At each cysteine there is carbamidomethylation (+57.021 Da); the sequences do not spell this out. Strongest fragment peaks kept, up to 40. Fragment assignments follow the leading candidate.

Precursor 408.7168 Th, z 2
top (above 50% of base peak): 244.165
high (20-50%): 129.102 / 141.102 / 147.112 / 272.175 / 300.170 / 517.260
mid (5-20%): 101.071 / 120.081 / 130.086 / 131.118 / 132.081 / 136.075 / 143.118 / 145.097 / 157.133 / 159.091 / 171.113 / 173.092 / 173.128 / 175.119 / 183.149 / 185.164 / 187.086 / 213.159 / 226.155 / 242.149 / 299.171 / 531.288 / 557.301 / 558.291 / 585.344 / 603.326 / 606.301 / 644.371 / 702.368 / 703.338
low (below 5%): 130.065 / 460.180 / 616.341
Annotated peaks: y_2 at 244.17 | y_5 at 517.26 | a_2 at 272.18 | b_2 at 300.17 | y_1 at 147.11 | y_1-H2O at 129.10 | y_6 at 703.34 | y_2-H2O at 226.16 | Imm-W at 159.09 | y_1-NH3 at 130.09 | internal WASD at 460.18
Putative peptide: LWASDPK, 0.99
Elemental formula: C38H57N9O11
Share of listed intensity explained: 49%
Neutral mass: 815.419 Da
Order not fixed by the main ion series: A3-D5

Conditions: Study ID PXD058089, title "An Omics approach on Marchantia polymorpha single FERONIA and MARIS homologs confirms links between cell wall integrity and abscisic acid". Organism: Marchantia polymorpha. Sample details: run type: fraction series; material: thallus with rhizoids; pooled conditions: Tak-1, Tak-2, Mpfer-1, Mpmri-1; extract: strong cation exchange fractionation; fraction: SCX fraction 6. The proteins had been digested by trypsin. Spectra were recorded on Q Exactive Plus using HCD fragmentation.